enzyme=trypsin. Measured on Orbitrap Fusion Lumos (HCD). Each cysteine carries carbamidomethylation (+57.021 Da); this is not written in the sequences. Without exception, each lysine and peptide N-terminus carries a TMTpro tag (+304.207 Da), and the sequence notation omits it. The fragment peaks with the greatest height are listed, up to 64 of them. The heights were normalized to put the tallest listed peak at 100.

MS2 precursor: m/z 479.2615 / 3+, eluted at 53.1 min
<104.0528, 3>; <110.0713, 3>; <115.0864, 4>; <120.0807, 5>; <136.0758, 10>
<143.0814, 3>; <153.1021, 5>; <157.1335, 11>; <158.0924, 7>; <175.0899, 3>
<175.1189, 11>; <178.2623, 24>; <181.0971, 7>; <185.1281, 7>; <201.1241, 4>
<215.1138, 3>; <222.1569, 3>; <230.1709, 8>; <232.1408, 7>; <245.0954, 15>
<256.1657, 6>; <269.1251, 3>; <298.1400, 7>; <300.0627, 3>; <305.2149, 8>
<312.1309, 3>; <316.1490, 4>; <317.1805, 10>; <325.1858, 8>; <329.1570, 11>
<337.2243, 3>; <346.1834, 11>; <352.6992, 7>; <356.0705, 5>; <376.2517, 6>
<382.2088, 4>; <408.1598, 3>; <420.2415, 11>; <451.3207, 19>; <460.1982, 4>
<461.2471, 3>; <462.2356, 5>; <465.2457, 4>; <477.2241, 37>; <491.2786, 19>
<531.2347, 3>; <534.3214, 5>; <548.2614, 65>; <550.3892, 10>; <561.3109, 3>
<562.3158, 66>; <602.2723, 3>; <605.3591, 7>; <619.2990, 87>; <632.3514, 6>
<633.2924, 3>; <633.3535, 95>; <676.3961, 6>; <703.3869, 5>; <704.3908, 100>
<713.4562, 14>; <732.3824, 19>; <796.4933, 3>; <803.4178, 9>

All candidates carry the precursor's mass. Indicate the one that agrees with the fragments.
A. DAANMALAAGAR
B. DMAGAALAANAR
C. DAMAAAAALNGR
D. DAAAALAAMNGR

D

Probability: 99%
Assignments:
ion	m/z
b5	704.3908
b4	633.3535
y6	619.2990
b3	562.3158
y5	548.2614
y4	477.2241
b2	491.2786
y7	732.3824
b1	420.2415
y3-NH3	329.1570
y3	346.1834
y1	175.1189
int(AL-CO)	157.1335
y8	803.4178
intact tag	305.2149
y2	232.1408
a4	605.3591
int(AL)	185.1281
y1-NH3	158.0924
a5	676.3961
int(AAL)	256.1657
a3	534.3214
y4-NH3	460.1982
int(AA-CO)	115.0864
y2-NH3	215.1138
y6-NH3	602.2723
imm(M)	104.0528
int(AA)	143.0814
y5-NH3	531.2347